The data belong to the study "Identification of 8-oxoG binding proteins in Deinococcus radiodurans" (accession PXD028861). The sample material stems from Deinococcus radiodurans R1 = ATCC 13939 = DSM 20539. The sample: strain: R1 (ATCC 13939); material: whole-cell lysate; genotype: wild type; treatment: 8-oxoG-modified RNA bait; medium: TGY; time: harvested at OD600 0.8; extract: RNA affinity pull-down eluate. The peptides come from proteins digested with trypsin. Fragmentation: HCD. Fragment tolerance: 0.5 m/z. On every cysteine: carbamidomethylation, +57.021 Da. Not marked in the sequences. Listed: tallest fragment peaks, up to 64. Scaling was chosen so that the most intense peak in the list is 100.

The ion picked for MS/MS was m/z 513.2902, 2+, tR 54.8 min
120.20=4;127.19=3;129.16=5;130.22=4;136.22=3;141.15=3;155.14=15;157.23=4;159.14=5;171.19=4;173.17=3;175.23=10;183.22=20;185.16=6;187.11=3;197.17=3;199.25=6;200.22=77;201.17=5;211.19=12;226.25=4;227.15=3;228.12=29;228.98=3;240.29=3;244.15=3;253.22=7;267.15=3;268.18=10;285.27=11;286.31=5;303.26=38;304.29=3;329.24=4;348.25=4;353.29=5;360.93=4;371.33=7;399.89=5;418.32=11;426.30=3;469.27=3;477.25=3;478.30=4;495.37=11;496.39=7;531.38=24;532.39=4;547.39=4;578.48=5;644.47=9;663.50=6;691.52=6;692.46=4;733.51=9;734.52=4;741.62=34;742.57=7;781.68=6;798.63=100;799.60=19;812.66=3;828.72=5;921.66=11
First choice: NLGPILDQR - 99%
Calculated monoisotopic mass: 1024.5665 Da
Precursor mass error: -0.7 ppm
Cleavages seen: 7 of 8
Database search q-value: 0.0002
Protein: Yellow-related protein (DR_1790, Q9RTH4)
Location: 126-134
Precursor neutral mass: 1024.566 Da
Annotation:
y7	798.63
a2	200.22
y2	303.26
y6	741.62
b2	228.12
y4	531.38
y7 M+1	799.60
b2-17	211.19
y3	418.32
b3	285.27
b5	495.37
b3-17	268.18
y1	175.23
y5	644.47
y6 M+1	742.57
y6^2+	371.33
b5-17	478.30
y4 M+1	532.39
y1-18	157.23
b3-18	267.15